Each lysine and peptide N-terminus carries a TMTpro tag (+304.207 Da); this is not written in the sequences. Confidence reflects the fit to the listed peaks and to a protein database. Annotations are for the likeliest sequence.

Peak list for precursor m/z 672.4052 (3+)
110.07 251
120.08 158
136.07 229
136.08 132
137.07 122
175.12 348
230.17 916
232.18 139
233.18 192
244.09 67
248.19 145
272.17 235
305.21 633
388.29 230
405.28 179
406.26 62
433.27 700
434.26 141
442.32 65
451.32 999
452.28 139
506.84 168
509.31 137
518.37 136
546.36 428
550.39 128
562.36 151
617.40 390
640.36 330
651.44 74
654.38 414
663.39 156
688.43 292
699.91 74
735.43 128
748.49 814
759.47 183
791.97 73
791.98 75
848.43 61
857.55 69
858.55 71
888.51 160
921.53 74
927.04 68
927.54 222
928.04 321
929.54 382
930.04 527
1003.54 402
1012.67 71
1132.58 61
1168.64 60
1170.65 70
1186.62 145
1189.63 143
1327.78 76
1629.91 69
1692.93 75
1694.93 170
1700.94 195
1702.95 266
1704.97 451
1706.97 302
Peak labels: y1 = 451.32, b1 = 433.27, whole tag = 305.21, b2 = 546.36, b7 = 1003.54, b3 = 617.40, b4 = 688.43, b5 = 759.47, a1 = 405.28, y3(2+) = 506.84, b6 = 888.51, a2 = 518.37, y8(2+) = 735.43, y6 = 1327.78, y7(2+) = 699.91, y9(2+) = 791.97, y3 = 1012.67, y2(2+) = 442.32, b8 = 1132.58
Sequences that fit:
* QLAAAEDEKK, probability 0.99
PTMs: only the fixed ones
Formula: C70[13C]21H154N16[15N]6O27
Calculated mass: 2014.1880 Da
Mass error: +2.8 ppm
Explained intensity: 35%
Cleavages seen: 9 of 9
Neutral mass: 2014.194 Da

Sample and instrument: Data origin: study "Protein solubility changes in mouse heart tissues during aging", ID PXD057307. Sample organism: Mus musculus. Sample details: material: heart tissue; fraction: 31. The protease used was trypsin. Spectra from Q Exactive HF, fragmentation method HCD.